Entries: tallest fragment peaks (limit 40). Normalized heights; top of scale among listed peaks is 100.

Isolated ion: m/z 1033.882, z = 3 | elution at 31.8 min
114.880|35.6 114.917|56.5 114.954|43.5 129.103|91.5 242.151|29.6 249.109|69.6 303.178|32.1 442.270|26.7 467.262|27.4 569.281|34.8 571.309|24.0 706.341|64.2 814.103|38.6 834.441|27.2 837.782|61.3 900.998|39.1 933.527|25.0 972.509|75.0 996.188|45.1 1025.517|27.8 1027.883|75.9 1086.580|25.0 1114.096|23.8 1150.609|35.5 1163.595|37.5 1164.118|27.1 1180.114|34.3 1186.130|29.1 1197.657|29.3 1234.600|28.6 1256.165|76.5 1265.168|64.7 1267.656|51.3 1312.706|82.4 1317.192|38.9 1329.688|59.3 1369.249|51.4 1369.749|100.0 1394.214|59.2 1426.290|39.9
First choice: IAKEEGLNEISDRLLAIAEAEKHHEQR [90%]
Chemical formula: C132H219N41O45 | Matched intensity: 46% | Backbone bonds with an ion: 12 of 26 | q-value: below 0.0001
Peak annotations: 303.178 -> y2 +QR, 569.281 -> y4 +HE, 706.341 -> y5 +H, 834.441 -> y6 +K, 1234.600 -> y10, 900.998 -> y15++, 1180.114 -> y20++, 1265.168 -> y22++ +GL, 1329.688 -> y23++ +E, 1394.214 -> y24++ +E, 972.509 -> y25+++ +K, 996.188 -> y26+++ +A, 442.270 -> b4, 571.309 -> b5 +E, 933.527 -> b17++, 1197.657 -> b22++, 1114.096 -> y19-H2O++, 1256.165 -> y22-H2O++, 1027.883 -> prec-H2O+++

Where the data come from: Species listed for the study: Nitratidesulfovibrio vulgaris str. Hildenborough and Methanococcus maripaludis S2. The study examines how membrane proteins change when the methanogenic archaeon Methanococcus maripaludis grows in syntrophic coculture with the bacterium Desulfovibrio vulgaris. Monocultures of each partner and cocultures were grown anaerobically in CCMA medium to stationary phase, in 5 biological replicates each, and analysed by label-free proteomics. Sample details: treatment: monoculture; material: whole cells; medium: CCMA medium, anaerobic, 37 °C; time: stationary phase. Proteolysis: trypsin. The instrument was Orbitrap Exploris 480, and the fragmentation method was HCD.